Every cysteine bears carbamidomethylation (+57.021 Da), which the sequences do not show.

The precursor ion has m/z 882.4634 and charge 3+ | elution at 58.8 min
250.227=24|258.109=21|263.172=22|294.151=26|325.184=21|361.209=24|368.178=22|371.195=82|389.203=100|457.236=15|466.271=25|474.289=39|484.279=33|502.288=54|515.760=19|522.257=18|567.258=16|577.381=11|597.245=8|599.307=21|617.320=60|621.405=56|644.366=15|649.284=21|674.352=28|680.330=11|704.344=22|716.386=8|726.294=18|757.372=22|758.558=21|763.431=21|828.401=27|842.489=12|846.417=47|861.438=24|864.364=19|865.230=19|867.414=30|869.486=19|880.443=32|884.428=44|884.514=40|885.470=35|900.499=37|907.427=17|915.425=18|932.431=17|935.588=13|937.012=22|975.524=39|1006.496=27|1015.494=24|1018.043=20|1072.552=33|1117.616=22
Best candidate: TSSLIDSAASSGGSPPILKPLFESQR
Match confidence: good, 90%
Calculated monoisotopic mass: 2644.3708 Da
Error: -0.9 ppm
Intensity explained: 47%
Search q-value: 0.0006
Residues whose order the peaks leave open: T1-L4, S10-I17, L18-K19, P20-R26
Fragment ions: y9 1117.616; y17(2+) 900.499; y21(2+) 1072.552; b4 389.203; b5 502.288; b6 617.320; b7 704.344; b9 846.417; b19(2+) 885.470; y5-NH3 649.284; b3-H2O 258.109; b4-H2O 371.195; b5-H2O 484.279; b6-H2O 599.307; b8-H2O 757.372; b9-H2O 828.401; b10-H2O 915.425; a4 361.209; a5 474.289

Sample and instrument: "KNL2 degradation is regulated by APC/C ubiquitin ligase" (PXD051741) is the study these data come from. Source species: Arabidopsis thaliana. Sample details: extract: IgG bead affinity purification, in-gel tryptic digest. The protease used was trypsin. The instrument used was maXis.